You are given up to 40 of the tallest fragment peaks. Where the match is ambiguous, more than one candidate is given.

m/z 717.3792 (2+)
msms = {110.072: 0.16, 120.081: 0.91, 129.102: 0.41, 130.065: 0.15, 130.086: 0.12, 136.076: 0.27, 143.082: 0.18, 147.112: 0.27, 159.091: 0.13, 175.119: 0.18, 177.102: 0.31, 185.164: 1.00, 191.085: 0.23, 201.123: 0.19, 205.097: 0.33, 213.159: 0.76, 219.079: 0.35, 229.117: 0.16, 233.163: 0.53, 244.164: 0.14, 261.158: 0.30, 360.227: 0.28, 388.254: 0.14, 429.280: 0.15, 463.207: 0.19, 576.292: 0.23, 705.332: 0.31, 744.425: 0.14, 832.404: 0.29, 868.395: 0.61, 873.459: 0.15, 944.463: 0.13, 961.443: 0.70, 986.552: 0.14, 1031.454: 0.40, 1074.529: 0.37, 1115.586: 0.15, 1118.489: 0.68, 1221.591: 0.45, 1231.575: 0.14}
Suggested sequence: VIFLEDDDVAAVK
Confidence in the match: firm, 99%
PTMs: none
Molecular formula: C65H104N14O22
Monoisotopic mass: 1432.7450 Da
Error: -0.8 ppm
Bond coverage: 6 of 12
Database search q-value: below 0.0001
Protein: glutamine--fructose-6-phosphate transaminase (isomerizing) (100122547, A0A7M7IND0)
Measured neutral mass: 1432.744 Da
Annotated peaks:
120.081,imm F
129.102,y1-18
130.086,y1-17
143.082,AA internal
147.112,y1
185.164,a2
213.159,b2
233.163,IF-28 internal
261.158,IF internal
360.227,b3
388.254,y4
832.404,b7
961.443,y9
1074.529,y10
1221.591,y11
Likely co-fragmented peptide: GFLSYYEIC[Carbamidomethyl]QR, charge 2, m/z 718.34; its peaks: y1 175.119, b2 205.097, y3 463.207, y4 576.292, y5 705.332, y6 868.395, y7 1031.454, y8 1118.489, y9 1231.575

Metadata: Origin (species): Nasonia vitripennis. Enzyme used for proteolysis: trypsin. Instrument used: Q Exactive HF.